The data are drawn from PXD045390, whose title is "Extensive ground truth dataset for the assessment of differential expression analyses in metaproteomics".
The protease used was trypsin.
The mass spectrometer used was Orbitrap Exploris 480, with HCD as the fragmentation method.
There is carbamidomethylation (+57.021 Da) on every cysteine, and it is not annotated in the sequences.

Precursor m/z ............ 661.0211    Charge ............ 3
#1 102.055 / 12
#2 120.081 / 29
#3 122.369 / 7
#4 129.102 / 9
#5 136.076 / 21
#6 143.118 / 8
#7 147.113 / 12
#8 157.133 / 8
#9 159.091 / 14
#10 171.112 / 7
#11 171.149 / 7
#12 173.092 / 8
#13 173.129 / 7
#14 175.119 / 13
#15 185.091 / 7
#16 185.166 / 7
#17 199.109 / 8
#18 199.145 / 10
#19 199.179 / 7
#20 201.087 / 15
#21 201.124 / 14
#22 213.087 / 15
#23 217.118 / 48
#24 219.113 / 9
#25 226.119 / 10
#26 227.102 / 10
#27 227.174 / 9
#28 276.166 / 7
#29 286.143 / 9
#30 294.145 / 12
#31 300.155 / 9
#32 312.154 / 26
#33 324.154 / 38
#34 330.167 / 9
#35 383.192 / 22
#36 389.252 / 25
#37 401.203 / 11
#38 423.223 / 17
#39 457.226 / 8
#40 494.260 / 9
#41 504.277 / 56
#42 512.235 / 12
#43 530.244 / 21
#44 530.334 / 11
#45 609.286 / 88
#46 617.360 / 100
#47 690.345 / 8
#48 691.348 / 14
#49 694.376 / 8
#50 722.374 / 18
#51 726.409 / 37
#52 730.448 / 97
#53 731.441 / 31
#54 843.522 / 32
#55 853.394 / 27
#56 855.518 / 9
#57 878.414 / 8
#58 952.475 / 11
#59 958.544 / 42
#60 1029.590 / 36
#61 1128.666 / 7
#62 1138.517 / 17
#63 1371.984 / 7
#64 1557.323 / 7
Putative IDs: {"ETVAEPPEVADILLDLTR": 0.99}
Mods: none
Theoretical neutral mass: 1980.0415 Da
Cleavages seen: 13 of 17
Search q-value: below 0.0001
Order not shown by the fragments: E1-V3, P6-E8
Fragment matches:
102.055 → a1
143.118 → int. VA-CO
171.112 → int. VA
173.092 → int. AE-CO
173.129 → int. TV-CO
175.119 → y1
199.109 → int. EP-CO
199.179 → int. IL-CO
201.087 → int. AE
201.124 → int. TV
213.087 → b2-H2O
227.102 → int. EP
227.174 → int. IL
276.166 → y2
300.155 → int. VAE
312.154 → b3-H2O
324.154 → int. EPP
330.167 → b3
383.192 → b4-H2O
389.252 → y3
401.203 → b4
423.223 → int. PPEV
494.260 → int. PPEVA
504.277 → y4
512.235 → b5-H2O
530.244 → b5
609.286 → b6-H2O
617.360 → y5
726.409 → y13 2+
730.448 → y6
843.522 → y7
853.394 → b8
952.475 → b9
958.544 → y8
1029.590 → y9
1128.666 → y10
1138.517 → b11